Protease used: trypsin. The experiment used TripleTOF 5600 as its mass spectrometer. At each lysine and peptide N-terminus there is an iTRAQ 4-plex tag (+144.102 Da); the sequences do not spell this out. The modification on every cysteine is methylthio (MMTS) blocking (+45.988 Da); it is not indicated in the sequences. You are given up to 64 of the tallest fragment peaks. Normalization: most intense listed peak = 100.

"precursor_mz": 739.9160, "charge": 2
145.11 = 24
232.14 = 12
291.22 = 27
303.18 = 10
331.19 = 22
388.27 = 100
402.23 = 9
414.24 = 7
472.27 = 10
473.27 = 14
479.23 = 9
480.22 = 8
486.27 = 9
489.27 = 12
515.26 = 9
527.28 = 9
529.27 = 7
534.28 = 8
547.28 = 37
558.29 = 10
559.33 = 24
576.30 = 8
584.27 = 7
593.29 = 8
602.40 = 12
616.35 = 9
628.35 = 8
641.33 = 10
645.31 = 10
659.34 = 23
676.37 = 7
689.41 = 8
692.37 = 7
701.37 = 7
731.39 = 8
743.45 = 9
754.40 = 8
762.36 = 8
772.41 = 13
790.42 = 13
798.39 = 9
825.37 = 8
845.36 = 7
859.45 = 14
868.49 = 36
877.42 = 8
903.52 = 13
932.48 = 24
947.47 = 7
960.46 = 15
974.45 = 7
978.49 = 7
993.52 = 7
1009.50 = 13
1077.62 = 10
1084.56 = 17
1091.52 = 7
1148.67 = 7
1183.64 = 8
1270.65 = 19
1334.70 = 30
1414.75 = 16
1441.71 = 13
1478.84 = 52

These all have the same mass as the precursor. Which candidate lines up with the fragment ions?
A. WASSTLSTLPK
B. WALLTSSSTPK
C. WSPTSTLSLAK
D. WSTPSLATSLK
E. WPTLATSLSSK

Answer A: WASSTLSTLPK. Match counts for b and y ions: 10 for A, 7 for B, 4 for C, 3 for D and 3 for E.

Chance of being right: 99%
Peak annotations: y2 388.27 | y1 291.22 | whole tag 145.11 | b5-H2O 659.34 | b1 331.19 | b7-H2O 859.45 | b6-H2O 772.41 | b6 790.42 | y4 602.40 | b4-H2O 558.29 | y9 1077.62 | b2 402.23 | b4 576.30 | y10 1148.67 | b8 978.49